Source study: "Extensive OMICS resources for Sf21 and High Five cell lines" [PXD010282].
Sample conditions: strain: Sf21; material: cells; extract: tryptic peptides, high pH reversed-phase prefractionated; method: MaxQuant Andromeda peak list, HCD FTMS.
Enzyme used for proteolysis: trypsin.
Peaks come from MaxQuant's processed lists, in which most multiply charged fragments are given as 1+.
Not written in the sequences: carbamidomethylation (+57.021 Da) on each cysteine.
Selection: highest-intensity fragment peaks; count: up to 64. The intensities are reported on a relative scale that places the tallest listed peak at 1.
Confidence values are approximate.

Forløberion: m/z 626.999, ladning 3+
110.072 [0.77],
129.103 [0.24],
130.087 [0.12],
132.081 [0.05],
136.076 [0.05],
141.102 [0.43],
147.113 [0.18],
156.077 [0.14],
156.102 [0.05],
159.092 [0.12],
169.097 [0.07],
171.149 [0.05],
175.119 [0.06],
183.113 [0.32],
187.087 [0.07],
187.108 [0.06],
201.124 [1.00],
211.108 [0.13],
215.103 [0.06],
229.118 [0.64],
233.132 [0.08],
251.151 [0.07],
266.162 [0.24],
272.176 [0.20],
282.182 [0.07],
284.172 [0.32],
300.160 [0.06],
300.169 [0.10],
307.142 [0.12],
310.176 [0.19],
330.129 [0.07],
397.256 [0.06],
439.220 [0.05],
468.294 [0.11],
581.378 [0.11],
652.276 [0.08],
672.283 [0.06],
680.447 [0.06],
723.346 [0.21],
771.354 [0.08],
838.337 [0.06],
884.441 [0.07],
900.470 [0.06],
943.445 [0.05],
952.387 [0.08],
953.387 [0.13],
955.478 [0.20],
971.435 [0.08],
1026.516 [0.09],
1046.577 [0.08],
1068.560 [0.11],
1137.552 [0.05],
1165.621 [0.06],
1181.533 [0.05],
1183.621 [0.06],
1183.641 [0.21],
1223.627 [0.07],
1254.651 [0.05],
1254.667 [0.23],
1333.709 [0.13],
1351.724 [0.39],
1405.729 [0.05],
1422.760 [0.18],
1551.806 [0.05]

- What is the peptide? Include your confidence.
  EVVEAPAHDNHVIALHK 99%

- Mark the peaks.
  [(110.072, "imm(H)"), (129.103, "y1-H2O"), (130.087, "y1-NH3"), (141.102, "internal AP-CO"), (147.113, "y1"), (169.097, "internal AP"), (201.124, "a2"), (211.108, "b2-H2O"), (229.118, "b2"), (251.151, "internal LH"), (266.162, "y2-H2O"), (284.172, "y2"), (310.176, "b3-H2O"), (397.256, "y3"), (439.220, "b4-H2O"), (468.294, "y4"), (581.378, "y5"), (672.283, "internal PAHDNH"), (680.447, "y6"), (1046.577, "y9"), (1165.621, "y10-H2O"), (1181.533, "b11-H2O"), (1183.641, "y10"), (1254.667, "y11"), (1333.709, "y12-H2O"), (1351.724, "y12"), (1405.729, "y13-NH3"), (1422.760, "y13"), (1551.806, "y14")]

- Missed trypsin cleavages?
  The peptide contains none.

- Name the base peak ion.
  m/z 201.124 represents a2, namely the first 2 residues (EV), charge 1+, minus CO.

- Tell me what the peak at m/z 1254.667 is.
  The signal at m/z 1254.667 corresponds to y11, namely the last 11 residues (AHDNHVIALHK), charge 1+.